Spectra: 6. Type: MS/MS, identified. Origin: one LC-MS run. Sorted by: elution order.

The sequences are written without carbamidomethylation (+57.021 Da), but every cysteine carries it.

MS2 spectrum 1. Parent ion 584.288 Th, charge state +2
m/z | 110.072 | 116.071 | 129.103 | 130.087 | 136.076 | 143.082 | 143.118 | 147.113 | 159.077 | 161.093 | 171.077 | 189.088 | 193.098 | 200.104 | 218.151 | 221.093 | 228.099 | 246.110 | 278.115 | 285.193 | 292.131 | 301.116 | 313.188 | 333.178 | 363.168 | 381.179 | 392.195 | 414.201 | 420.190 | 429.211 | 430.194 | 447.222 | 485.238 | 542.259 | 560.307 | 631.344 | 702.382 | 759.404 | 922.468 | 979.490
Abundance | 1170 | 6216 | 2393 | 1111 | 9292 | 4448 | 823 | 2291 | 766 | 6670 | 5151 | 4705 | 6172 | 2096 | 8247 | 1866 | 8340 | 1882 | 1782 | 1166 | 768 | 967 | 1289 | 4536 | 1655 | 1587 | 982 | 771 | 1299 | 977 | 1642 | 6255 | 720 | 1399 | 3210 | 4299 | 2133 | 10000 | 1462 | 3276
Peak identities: 147.113: y1+ +K | 218.151: y2+ +A | 333.178: y3+ +N[Deamidated] | 447.222: y4+ +N | 560.307: y5+ +I | 631.344: y6+ +A | 702.382: y7+ +A | 759.404: y8+ +G | 922.468: y9+ +Y | 979.490: y10+ +G | 189.088: b2+ +ST | 246.110: b3+ +G | 129.103: y1-H2O+ | 130.087: y1-NH3+ | 429.211: y4-H2O+ | 430.194: y4-NH3+ | 171.077: b2-H2O+ | 228.099: b3-H2O+ | 161.093: a2+ | 143.082: int AA | 159.077: int TG | 193.098: int GY-CO | 200.104: int GAA | 221.093: int GY | 278.115: int GYG | 292.131: int YGA | 301.116: int NN[Deamidated]A | 313.188: int GAAI | 363.168: int YGAA | 414.201: int AINN[Deamidated] | 136.076: imm(Y)
Sequences that fit: {"STGYGAAINN[Deamidated]AK": 0.98}
Modifications: deamidation on N10; Formula: C49H78N14O19; Backbone bonds with an ion: 10 of 11; Source protein: All-trans-retinol dehydrogenase [NAD(+)] ADH4 (ADH4, P08319); Organism: Homo sapiens

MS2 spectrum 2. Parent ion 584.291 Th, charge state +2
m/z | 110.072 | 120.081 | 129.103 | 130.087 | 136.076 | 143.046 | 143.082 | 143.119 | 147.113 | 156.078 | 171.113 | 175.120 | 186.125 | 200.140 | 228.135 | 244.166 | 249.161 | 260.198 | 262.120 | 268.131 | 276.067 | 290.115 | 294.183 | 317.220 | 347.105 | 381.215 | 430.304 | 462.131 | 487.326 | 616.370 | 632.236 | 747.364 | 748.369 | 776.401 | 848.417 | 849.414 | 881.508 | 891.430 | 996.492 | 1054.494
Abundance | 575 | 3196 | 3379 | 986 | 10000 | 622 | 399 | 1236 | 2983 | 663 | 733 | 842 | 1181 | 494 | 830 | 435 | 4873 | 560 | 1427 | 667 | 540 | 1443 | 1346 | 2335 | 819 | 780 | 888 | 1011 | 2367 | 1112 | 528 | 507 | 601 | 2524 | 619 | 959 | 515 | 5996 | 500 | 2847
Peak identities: 147.113: y1+ +K | 260.198: y2+ +L | 317.220: y3+ +G | 430.304: y4+ +L | 487.326: y5+ +G | 244.166: y5++ | 616.370: y6+ +E | 776.401: y7+ +C | 891.430: y8+ +D | 1054.494: y9+ +Y | 129.103: y1-H2O+ | 130.087: y1-NH3+ | 249.161: a2+ | 143.119: int GL-CO | 171.113: int GL | 228.135: int GLG | 276.067: int DC | 347.105: int CEG | 462.131: int DCEG | 136.076: imm(Y)
Sequences that fit: {"IYDCEGLGLK": 0.99}
Modifications: only the fixed ones; Formula: C51H82N12O17S; Backbone bonds with an ion: 9 of 9; Source protein: SEC14-like protein 2 (SEC14L2, O76054); Organism: Homo sapiens

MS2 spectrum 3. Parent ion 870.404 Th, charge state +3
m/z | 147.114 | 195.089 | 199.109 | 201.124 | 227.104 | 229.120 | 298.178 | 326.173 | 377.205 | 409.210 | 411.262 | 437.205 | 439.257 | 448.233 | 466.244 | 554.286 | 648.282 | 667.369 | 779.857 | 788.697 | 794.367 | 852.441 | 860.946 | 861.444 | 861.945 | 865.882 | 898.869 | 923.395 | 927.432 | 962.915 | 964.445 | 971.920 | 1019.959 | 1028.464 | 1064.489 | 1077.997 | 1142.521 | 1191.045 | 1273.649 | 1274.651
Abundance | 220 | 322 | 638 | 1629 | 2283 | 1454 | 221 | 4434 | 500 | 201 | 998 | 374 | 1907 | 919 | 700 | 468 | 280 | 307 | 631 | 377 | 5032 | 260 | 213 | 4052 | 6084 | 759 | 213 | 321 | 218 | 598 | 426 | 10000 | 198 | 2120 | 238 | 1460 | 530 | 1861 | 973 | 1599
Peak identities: 147.114: y1+ +K | 377.205: y3+ +TE | 927.432: y7+ | 1064.489: y8+ +H | 779.857: y12++ | 865.882: y14++ +GD | 923.395: y15++ +D | 971.920: y16++ +P | 1028.464: y17++ +I | 1077.997: y18++ +V | 1142.521: y19++ +E | 1191.045: y20++ +P | 794.367: y20+++ | 229.120: b2+ +VE | 326.173: b3+ +P | 554.286: b5+ +EV | 667.369: b6+ +I | 962.915: y16-H2O++ | 1019.959: y17-NH3++ | 437.205: b4-H2O+ | 861.444: b8-H2O+ | 201.124: a2+ | 298.178: a3+ | 199.109: int EP-CO | 227.104: int EP | 439.257: int PEVI
Sequences that fit: {"VEPEVIPDGDHDLEHCQYVTEK": 0.99}
Modifications: only the fixed ones; Formula: C112H169N29O41S; Backbone bonds with an ion: 12 of 21; Source protein: Fructose-bisphosphate aldolase B (ALDOB, P05062); Organism: Homo sapiens

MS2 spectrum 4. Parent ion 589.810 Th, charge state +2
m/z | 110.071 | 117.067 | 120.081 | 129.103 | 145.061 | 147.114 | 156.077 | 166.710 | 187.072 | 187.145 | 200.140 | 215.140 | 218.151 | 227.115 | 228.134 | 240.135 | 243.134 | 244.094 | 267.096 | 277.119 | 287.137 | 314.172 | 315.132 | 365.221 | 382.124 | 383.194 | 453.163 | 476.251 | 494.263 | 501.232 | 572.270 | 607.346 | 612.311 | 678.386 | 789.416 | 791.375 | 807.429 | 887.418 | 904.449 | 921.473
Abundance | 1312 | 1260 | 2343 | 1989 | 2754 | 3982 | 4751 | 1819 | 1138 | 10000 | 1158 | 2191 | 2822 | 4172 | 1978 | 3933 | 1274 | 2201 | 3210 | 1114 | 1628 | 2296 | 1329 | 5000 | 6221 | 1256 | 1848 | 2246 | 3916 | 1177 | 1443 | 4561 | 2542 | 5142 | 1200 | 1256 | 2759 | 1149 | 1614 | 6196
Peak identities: 147.114: y1+ +K | 218.151: y2+ +A | 365.221: y3+ +F | 494.263: y4+ +E | 607.346: y5+ +L | 678.386: y6+ +A | 807.429: y7+ +E | 921.473: y8+ +N | 145.061: b1+ +[Carbamyl]-T | 501.232: b4+ +LNE | 572.270: b5+ +A | 129.103: y1-H2O+ | 200.140: y2-H2O+ | 476.251: y4-H2O+ | 789.416: y7-H2O+ | 904.449: y8-NH3+ | 240.135: b2-H2O+ | 117.067: a1+ | 215.140: int LE-CO | 228.134: int LN | 243.134: int LE | 244.094: int NE | 277.119: int EF | 314.172: int EAL | 315.132: int NEA | 120.081: imm(F)
Sequences that fit: {"[Carbamyl]-TLNEALEFAK": 0.99}
Modifications: carbamylation on the N-terminus; Formula: C52H83N13O18; Backbone bonds with an ion: 9 of 9; Source protein: Carbamoyl-phosphate synthase [ammonia], mitochondrial (CPS1, P31327); Organism: Homo sapiens

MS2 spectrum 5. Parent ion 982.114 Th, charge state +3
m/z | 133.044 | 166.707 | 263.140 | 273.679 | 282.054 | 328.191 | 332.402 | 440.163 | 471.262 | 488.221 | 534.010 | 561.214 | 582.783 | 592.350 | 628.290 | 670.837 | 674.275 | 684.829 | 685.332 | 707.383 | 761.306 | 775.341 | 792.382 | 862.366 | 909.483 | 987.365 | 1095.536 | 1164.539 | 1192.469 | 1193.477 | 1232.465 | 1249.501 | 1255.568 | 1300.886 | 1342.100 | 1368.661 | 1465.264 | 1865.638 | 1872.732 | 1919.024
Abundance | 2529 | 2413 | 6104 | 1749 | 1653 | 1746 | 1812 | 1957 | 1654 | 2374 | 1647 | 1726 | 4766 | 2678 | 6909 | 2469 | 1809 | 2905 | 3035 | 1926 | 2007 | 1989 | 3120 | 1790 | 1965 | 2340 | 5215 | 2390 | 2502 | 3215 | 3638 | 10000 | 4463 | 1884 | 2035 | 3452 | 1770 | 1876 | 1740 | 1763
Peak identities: 263.140: y2+ +PF | 674.275: y5+ +CHN | 761.306: y6+ +S | 862.366: y7+ +T | 1192.469: y10+ +SDQ | 1249.501: y11+ +G | 592.350: b5+ | 707.383: b6+ +D | 909.483: b8+ +TT | 1095.536: b10+ +GE | 1255.568: b11+ +C | 628.290: b11++ | 1368.661: b12+ +L | 684.829: b12++ | 1232.465: y11-NH3+ | 328.191: int LVD | 488.221: int CLVD | 133.044: imm(C(cam)) | 685.332: b12++ isotope | 1193.477: y10+ isotope
Sequences that fit: {"LVHELDTTGECLVDLGSDQTSCHNPF": 0.90}
Modifications: only the fixed ones; Formula: C123H190N34O46S2; Backbone bonds with an ion: 12 of 25; Source protein: Urocanate hydratase (UROC1, Q96N76); Organism: Homo sapiens

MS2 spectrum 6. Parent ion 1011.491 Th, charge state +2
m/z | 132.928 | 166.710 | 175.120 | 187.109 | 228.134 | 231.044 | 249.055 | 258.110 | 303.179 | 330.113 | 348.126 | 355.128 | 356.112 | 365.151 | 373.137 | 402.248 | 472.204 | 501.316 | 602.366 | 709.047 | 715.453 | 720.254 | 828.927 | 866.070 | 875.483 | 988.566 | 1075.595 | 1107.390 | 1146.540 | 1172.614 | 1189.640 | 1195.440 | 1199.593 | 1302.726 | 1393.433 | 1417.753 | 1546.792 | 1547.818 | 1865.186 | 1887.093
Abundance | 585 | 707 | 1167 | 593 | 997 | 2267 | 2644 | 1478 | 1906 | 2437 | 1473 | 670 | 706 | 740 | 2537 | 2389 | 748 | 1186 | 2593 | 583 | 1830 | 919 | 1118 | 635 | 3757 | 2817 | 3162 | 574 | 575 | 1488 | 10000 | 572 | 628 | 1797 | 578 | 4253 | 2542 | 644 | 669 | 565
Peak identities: 175.120: y1+ +R | 303.179: y2+ +Q | 402.248: y3+ +V | 501.316: y4+ +V | 602.366: y5+ +T | 715.453: y6+ +L | 875.483: y7+ +C | 988.566: y8+ +L | 1075.595: y9+ +S | 1189.640: y10+ +N | 1302.726: y11+ +I | 1417.753: y12+ +D | 1546.792: y13+ +E | 720.254: b6+ | 1172.614: y10-NH3+ | 187.109: int SV | 228.134: int IN | 472.204: int EDIN
Sequences that fit: {"CSVQ[Deamidated]EDINSLCLTVVQR": 0.99}
Modifications: deamidation on Q4; Formula: C82H140N24O31S2; Backbone bonds with an ion: 13 of 16; Source protein: Hydroxymethylglutaryl-CoA synthase, mitochondrial (HMGCS2, P54868); Organism: Homo sapiens

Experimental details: Taxonomy: Homo sapiens. The sample: clinical group: histologically normal; time: adult; material: liver; extract: basic reversed-phase peptide fractionation; method: basic reversed-phase fractionation, LTQ Orbitrap Velos; fraction: 06. Peptide fragmentation: HCD.